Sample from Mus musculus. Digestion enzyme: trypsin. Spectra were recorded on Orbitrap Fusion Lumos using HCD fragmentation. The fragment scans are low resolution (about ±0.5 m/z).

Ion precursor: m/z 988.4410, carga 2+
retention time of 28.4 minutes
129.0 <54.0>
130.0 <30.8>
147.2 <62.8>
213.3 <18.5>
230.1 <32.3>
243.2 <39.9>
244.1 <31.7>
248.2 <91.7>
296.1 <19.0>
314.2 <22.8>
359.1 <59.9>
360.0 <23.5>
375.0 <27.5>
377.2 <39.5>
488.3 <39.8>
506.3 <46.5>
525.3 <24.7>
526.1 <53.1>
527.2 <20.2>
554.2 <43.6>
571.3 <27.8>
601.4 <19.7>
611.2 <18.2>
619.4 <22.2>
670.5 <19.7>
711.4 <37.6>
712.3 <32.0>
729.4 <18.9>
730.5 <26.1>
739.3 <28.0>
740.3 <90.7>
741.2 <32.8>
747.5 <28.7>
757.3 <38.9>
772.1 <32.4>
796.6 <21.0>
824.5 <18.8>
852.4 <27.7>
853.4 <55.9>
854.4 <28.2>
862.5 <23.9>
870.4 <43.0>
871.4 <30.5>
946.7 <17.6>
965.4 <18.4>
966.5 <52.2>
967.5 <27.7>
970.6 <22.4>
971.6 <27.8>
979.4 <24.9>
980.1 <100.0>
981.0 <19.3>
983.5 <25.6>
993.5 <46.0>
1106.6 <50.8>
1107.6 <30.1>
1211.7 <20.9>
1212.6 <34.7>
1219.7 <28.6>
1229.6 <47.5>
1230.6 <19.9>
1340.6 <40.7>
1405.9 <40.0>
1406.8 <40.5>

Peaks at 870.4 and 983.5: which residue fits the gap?
The distance between the peaks is 113.1, which fits the residue mass of leucine or isoleucine (L/I), 113.1.

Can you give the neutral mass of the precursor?
Subtract 1.00728 from the m/z and multiply the result by 2: 1974.867 Da.

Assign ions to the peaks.
y1 +K	147.2
y2 +T	248.2
y3 +E	377.2
y4 +E	506.3
y5 +L	619.4
y6 +Q	747.5
y7 +D	862.5
y8 +M	993.5
y9 +I	1106.6
y10 +I	1219.7
y12 +GE	1405.9
y13++ +H	772.1
b5	571.3
b7 +GE	757.3
b8 +I	870.4
b9 +I	983.5
b11 +MD	1229.6
y6-H2O	729.4
y6-NH3	730.5
b3-NH3	314.2
b6-NH3	611.2
b7-H2O	739.3
b7-NH3	740.3
b8-H2O	852.4
b8-NH3	853.4
b9-H2O	965.4
b9-NH3	966.5
b12-NH3	1340.6
b5-NH3 or y9++	554.2
y5-H2O or y10-H2O++	601.4
p-H2O++	979.4
b7-NH3 isotope	741.2
b8-NH3 isotope	854.4
b8 isotope	871.4
b9-NH3 isotope	967.5
y9 isotope	1107.6
b11 isotope	1230.6
y12 isotope	1406.8

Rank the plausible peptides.
QSDCHGEIIMDQLEETK
Confidence: 99%
Competing matches: none close

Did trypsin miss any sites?
Zero.

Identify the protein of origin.
CD59A glycoprotein (Cd59a, O55186), residues 66 to 82.